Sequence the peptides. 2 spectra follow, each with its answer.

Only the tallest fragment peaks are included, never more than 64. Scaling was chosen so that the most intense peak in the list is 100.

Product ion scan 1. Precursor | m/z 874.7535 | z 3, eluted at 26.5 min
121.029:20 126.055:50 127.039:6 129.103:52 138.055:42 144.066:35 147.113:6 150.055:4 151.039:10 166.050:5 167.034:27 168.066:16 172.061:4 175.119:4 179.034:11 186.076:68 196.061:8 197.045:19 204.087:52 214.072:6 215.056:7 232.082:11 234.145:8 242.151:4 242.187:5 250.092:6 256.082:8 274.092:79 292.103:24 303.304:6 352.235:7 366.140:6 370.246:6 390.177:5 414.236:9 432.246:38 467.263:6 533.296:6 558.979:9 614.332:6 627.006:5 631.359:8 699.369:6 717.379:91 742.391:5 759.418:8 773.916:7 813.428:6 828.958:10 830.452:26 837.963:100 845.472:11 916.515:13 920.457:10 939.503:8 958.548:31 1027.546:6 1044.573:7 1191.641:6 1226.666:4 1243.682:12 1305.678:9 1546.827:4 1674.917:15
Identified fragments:
mz,ion
147.11,y1 +K
234.15,y2 +S
432.25,y4 +PT
533.30,y5 +T
717.38,y7 +PS
845.47,y8 +K
916.52,y9 +A
1044.57,y10 +Q
1191.64,y11 +F
1305.68,y12 +N
1546.83,y14 +LQ
773.92,y14++
242.19,b2 +KL
370.25,b3 +Q
631.36,b5 +NF
759.42,b6 +Q
830.45,b7 +A
958.55,b8 +K
1243.68,b11 +PST
129.10,y1-H2O
414.24,y4-H2O
699.37,y7-H2O
1027.55,y10-NH3
352.24,b3-H2O
467.26,b4-NH3
614.33,b5-NH3
742.39,b6-NH3
813.43,b7-NH3
1226.67,b11-NH3
138.06,HexNAc fragment
144.07,HexNAc fragment
168.07,HexNAc-2H2O
186.08,HexNAc-H2O
204.09,HexNAc
274.09,NeuAc-H2O
292.10,NeuAc
366.14,HexHexNAc
558.98,Y0+++
837.96,Y0++
939.50,Y1++
1674.92,Y0
242.15,internal-LQ
390.18,internal-QNF
Suggested sequence: KLQNFQAKPSTPTSK, carrying O-linked sugar of composition HexNAc1Hex1NeuAc2 (+947.323 Da) at an undetermined site
Confidence: strong
Also possible: none
Neutral mass: 2621.239 Da

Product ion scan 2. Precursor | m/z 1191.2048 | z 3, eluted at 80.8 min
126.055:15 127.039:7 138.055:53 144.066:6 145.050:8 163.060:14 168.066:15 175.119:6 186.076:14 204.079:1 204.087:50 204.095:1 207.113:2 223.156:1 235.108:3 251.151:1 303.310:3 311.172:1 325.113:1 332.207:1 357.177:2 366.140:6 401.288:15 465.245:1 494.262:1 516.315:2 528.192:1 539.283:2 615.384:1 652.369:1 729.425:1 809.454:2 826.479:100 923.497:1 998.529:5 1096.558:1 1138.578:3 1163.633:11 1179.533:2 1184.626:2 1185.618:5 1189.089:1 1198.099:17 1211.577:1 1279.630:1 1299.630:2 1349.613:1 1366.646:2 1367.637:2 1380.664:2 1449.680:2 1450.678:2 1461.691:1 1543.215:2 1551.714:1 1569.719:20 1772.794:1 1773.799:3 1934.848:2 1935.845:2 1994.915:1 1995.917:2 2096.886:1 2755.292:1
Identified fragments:
mz,ion
175.12,y1 +R
401.29,y3 +LI
516.32,y4 +D
615.38,y5 +V
729.43,y6 +N
826.48,y7 +P
998.53,y9 +GD
1184.63,y11 +SV
235.11,b2 +AY
1366.65,b12
809.45,y7-NH3
923.50,y8-H2O
1349.61,b12-NH3
207.11,a2
138.06,HexNAc fragment
144.07,HexNAc fragment
168.07,HexNAc-2H2O
186.08,HexNAc-H2O
204.09,HexNAc
366.14,HexHexNAc
528.19,Hex2HexNAc
1096.56,Y0++
1198.10,Y1++
1299.63,Y2++
1380.66,Y3++
1461.69,Y4++
311.17,internal-PNV
539.28,internal-PNVDL
652.37,internal-PNVDLI
Suggested sequence: AYVFERN(+1378.48)QSVGDPNVDLIR via the M+1 peak
Confidence: strong
Also possible: none
Neutral mass: 3570.593 Da (M+1 peak)

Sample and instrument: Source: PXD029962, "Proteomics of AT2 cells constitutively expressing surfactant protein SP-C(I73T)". The sample analysed here came from Mus musculus. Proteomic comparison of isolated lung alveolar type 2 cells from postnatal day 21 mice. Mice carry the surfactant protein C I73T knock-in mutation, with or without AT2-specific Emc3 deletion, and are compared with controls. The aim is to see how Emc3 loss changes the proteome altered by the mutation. Conditions of this sample: strain: C57BL/6J; material: isolated lung alveolar type 2 cells; genotype: Sftpc I73T knock-in with Emc3 deletion in AT2 cells (I73T/CreERT;Emc3 flox/flox). The digestion used trypsin. These are HCD spectra acquired on Q Exactive HF.